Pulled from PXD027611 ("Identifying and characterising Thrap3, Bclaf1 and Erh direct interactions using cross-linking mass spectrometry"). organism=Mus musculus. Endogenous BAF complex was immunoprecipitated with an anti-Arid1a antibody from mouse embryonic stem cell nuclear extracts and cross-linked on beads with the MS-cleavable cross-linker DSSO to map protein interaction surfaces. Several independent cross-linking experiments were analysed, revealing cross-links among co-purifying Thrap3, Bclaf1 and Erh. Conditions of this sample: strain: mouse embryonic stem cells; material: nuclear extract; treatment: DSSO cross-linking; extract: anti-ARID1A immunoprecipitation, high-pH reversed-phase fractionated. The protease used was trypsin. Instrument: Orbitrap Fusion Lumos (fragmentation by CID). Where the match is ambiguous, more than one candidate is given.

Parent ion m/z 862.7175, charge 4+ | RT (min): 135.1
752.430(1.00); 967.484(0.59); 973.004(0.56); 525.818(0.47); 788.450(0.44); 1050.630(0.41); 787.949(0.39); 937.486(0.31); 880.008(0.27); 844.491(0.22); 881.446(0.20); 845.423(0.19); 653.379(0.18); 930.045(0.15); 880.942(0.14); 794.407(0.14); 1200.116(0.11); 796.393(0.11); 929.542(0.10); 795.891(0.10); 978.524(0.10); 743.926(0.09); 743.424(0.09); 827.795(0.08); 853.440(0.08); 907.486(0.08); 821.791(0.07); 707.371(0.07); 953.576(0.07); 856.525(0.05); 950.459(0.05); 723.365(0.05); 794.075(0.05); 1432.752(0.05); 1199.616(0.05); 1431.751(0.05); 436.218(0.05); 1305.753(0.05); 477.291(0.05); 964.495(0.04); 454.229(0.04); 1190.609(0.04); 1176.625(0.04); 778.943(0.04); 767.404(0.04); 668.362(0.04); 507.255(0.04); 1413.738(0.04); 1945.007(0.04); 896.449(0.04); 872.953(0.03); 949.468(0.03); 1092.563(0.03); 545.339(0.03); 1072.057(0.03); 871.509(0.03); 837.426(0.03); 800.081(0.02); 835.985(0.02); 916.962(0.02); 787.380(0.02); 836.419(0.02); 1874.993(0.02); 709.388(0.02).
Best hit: AEPVASLNANPPNSDLVALAPTPSAPPPTLALVSR (confidence 90%)
Mods: none
Monoisotopic mass: 3446.8409 Da
Share of listed intensity explained: 62%
Bonds covered: 13 of 34
Species: Mus musculus
What each peak is:
545.34 → y5+
856.53 → y8+
953.58 → y9+
477.29 → y9++
1050.63 → y10+
525.82 → y10++
1305.75 → y13+
653.38 → y13++
752.43 → y15++
787.95 → y16++
844.49 → y17++
880.01 → y18++
929.54 → y19++
668.36 → b7+
853.44 → b9+
967.48 → b10+
1945.01 → b20+
743.42 → y15-H2O++
778.94 → y16-H2O++
835.99 → y17-NH3++
836.42 → b9-NH3+
949.47 → b10-H2O+
950.46 → b10-NH3+
454.23 → int(PTPSA)
743.93 → y15-H2O++ isotope
788.45 → y16++ isotope
930.05 → y19++ isotope